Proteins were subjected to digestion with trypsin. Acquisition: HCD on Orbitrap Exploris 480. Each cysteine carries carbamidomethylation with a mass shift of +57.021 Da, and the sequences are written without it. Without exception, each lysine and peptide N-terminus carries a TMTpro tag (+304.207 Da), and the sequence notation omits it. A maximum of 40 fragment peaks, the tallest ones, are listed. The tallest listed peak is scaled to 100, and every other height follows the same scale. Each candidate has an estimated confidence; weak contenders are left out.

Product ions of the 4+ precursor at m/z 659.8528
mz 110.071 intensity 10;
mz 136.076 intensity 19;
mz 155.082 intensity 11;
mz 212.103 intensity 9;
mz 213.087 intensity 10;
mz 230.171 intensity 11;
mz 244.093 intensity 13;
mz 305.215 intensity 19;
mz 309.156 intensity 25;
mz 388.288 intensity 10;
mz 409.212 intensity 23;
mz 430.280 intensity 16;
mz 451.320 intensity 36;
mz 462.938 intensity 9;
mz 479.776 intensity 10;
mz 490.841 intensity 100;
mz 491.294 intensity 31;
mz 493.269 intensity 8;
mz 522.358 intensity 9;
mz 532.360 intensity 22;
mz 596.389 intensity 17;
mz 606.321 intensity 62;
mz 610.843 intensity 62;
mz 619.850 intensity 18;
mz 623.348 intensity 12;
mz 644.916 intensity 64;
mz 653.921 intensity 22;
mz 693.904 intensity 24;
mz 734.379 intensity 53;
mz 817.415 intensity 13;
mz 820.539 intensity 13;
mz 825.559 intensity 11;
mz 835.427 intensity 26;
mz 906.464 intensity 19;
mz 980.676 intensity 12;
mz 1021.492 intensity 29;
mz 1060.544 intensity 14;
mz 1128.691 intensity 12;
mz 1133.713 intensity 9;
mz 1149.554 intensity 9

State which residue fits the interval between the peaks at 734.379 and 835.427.
It works out to 101.048, which fits threonine (T) (residue mass 101.048).

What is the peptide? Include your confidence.
WDQTADQTPGAT[Phospho]PKK 0.99

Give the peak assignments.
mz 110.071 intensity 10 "?";
mz 136.076 intensity 19 "?";
mz 155.082 intensity 11 "internal-PG";
mz 212.103 intensity 9 "?";
mz 213.087 intensity 10 "?";
mz 230.171 intensity 11 "?";
mz 244.093 intensity 13 "internal-DQ";
mz 305.215 intensity 19 "intact tag";
mz 309.156 intensity 25 "?";
mz 388.288 intensity 10 "?";
mz 409.212 intensity 23 "?";
mz 430.280 intensity 16 "?";
mz 451.320 intensity 36 "y1";
mz 462.938 intensity 9 "y7^3";
mz 479.776 intensity 10 "?";
mz 490.841 intensity 100 "y3^2";
mz 491.294 intensity 31 "b1";
mz 493.269 intensity 8 "?";
mz 522.358 intensity 9 "?";
mz 532.360 intensity 22 "y4-98^2";
mz 596.389 intensity 17 "y6-98^2";
mz 606.321 intensity 62 "b2";
mz 610.843 intensity 62 "?";
mz 619.850 intensity 18 "?";
mz 623.348 intensity 12 "?";
mz 644.916 intensity 64 "y7-98^2";
mz 653.921 intensity 22 "?";
mz 693.904 intensity 24 "y7^2";
mz 734.379 intensity 53 "b3";
mz 817.415 intensity 13 "b4-18";
mz 820.539 intensity 13 "?";
mz 825.559 intensity 11 "?";
mz 835.427 intensity 26 "b4";
mz 906.464 intensity 19 "b5";
mz 980.676 intensity 12 "y3";
mz 1021.492 intensity 29 "b6";
mz 1060.544 intensity 14 "?";
mz 1128.691 intensity 12 "?";
mz 1133.713 intensity 9 "?";
mz 1149.554 intensity 9 "b7"